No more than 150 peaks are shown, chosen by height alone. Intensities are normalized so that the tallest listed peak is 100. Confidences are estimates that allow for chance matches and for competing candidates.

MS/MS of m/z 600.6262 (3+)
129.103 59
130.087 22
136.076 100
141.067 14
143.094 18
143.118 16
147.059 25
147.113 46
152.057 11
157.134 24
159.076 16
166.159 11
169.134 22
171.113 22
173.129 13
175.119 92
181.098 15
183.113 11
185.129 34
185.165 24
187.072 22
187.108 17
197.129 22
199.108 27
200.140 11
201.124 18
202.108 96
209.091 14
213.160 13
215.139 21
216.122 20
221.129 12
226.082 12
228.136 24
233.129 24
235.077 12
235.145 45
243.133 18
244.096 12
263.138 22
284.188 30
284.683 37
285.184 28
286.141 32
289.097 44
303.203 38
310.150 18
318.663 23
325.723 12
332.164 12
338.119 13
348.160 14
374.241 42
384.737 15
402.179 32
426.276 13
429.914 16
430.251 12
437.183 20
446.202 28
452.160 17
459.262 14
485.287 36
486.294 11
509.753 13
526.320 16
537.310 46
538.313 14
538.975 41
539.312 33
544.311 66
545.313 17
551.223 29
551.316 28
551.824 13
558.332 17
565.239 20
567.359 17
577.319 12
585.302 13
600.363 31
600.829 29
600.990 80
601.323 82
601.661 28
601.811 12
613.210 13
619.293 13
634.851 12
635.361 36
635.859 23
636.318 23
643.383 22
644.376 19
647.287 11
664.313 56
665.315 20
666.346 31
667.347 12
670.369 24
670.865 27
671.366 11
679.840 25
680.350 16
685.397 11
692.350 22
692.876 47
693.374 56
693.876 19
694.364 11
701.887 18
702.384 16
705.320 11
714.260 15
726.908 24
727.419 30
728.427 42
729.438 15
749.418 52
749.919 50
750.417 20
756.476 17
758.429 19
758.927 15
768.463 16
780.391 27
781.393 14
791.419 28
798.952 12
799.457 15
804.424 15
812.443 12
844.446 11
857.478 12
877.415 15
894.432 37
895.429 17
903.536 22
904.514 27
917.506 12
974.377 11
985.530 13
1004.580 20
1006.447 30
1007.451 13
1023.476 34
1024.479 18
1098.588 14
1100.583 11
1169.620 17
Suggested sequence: VYC[Propionamide]NILENNEYAGVK
Reliability: high
Other candidates: none in contention
Modifications: propionamide on C3
Theoretical neutral mass: 1798.8560 Da
Precursor mass error: +0.4 ppm
Share of listed intensity explained: 25%
Bonds covered: 12 of 14
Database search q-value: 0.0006
From protein: NosD copper-binding protein (Esi_0395_0016, D7G073)
Protein's organism: Ectocarpus siliculosus
Order taken from the database: V1-Y2, G13-V14
Assigned peaks:
mz,ion
129.103,y1-H2O
130.087,y1-NH3
136.076,Y immonium
147.113,y1
228.136,int AGV
235.145,a2
263.138,b2
303.203,y3
374.241,y4
402.179,int C[Propionamide]NI
437.183,b3
452.160,int YC[Propionamide]N
537.310,y5
538.313,y5 M+1
551.223,b4
636.318,a5
647.287,b5-NH3
664.313,b5
665.315,b5 M+1
666.346,y6
667.347,y6 M+1
780.391,y7
781.393,y7 M+1
894.432,y8
895.429,y8 M+1
1006.447,y9-NH3
1007.451,y9-NH3 M+1
1023.476,y9
1024.479,y9 M+1

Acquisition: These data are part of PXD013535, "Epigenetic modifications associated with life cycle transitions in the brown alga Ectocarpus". Derived from Ectocarpus siliculosus. The sample was digested using trypsin. Instrument = Q Exactive HF-X; fragmentation = HCD.